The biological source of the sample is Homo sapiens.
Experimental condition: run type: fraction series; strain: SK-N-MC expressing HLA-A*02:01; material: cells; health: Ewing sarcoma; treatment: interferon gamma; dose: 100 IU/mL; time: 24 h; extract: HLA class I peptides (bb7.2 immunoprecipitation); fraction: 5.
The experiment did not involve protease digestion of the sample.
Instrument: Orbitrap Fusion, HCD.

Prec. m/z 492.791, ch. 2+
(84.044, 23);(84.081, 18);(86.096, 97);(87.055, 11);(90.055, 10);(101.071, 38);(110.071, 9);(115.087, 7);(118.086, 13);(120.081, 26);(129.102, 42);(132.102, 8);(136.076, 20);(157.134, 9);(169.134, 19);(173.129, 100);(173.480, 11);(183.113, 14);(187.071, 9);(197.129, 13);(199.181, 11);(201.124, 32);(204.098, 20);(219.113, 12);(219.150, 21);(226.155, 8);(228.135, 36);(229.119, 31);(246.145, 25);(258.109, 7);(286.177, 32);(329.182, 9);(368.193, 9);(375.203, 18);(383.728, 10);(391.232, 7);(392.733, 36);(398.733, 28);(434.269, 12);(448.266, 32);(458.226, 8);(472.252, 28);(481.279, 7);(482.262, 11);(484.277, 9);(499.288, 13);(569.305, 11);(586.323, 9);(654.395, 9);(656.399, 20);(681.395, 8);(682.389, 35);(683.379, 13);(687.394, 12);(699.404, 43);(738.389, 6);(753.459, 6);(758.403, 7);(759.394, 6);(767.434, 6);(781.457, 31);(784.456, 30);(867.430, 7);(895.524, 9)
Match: SLQEKIPVA (near certain)
Chemical formula: C44H77N11O14
Calculated mass: 983.5651 Da
Bond coverage: 7 of 8
Organism: Homo sapiens
Observed mass: 983.567 Da
Order not shown by the fragments: S1-L2
Fragment matches: [(173.129, "a(2)+"), (86.096, "L/I immonium"), (699.404, "b(6)+"), (101.071, "Q immonium"), (392.733, "y(7)++"), (286.177, "y(3)+"), (448.266, "b(8)++"), (201.124, "b(2)+"), (784.456, "y(7)+"), (398.733, "b(7)++"), (84.044, "E-H2O immonium"), (656.399, "y(6)+"), (169.134, "internal-PV-CO"), (84.081, "K-NH3 immonium"), (183.113, "b(2)-H2O+"), (197.129, "internal-PV"), (499.288, "internal-LQEK"), (90.055, "y(1)+"), (383.728, "y(7)-H2O++"), (484.277, "precursor-NH3++"), (586.323, "b(5)+"), (329.182, "b(3)+"), (895.524, "b(8)+"), (681.395, "b(6)-H2O+"), (458.226, "b(4)+"), (258.109, "internal-QE"), (767.434, "y(7)-NH3+")]